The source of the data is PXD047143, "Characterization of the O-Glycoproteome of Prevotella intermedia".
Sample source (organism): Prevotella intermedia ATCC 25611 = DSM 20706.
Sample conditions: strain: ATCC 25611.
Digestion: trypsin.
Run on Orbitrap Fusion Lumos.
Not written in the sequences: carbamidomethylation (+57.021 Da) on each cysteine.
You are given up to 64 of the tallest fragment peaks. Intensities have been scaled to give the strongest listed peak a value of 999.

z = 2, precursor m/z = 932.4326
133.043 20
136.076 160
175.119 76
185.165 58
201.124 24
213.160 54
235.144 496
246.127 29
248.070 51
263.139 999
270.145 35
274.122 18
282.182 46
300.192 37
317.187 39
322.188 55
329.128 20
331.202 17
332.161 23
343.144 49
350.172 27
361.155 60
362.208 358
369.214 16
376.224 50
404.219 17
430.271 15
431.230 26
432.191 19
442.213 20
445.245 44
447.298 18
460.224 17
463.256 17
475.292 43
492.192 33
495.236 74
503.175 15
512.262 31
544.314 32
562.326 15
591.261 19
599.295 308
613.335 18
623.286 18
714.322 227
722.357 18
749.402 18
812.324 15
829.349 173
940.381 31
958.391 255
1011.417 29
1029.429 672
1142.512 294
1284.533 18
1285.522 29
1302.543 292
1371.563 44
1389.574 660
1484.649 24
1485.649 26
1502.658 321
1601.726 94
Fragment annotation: y1 at 175.119, y2 at 322.188, y3 at 512.262, y4 at 599.295, y5 at 714.322, y6 at 829.349, y7 at 958.391, y8 at 1029.429, y9 at 1142.512, y10 at 1302.543, y11 at 1389.574, y12 at 1502.658, y13 at 1601.726, b2 at 263.139, b3 at 362.208, b4 at 475.292, b5 at 562.326, b6 at 722.357, y3-NH3 at 495.236, y6-NH3 at 812.324, y7-H2O at 940.381, y8-H2O at 1011.417, y10-H2O at 1284.533, y10-NH3 at 1285.522, y11-H2O at 1371.563, y12-H2O at 1484.649, b5-H2O at 544.314, a2 at 235.144, a4 at 447.298, internal VL-CO at 185.165, internal LS at 201.124, internal VL at 213.160, internal CI-CO at 246.127, internal SC at 248.070, internal CI at 274.122, internal VLS-H2O at 282.182, internal VLS at 300.192, internal LSC-H2O at 343.144, internal LSC at 361.155, internal YVL at 376.224, internal SCIA at 432.191, internal VLSC at 460.224, internal YVLS at 463.256, immonium C(cam) at 133.043, immonium Y at 136.076, y12-H2O iso1 at 1485.649
Leading candidate: VYVLSCIAEDDSW[+3.9949]FR (fairly confident, 90%)
Modified residues: oxidation to kynurenine on W13
Elemental formula: C83H122N20O27S
Monoisotopic mass: 1862.8509 Da
Explained intensity: 94%
Order not shown by the fragments: V1-Y2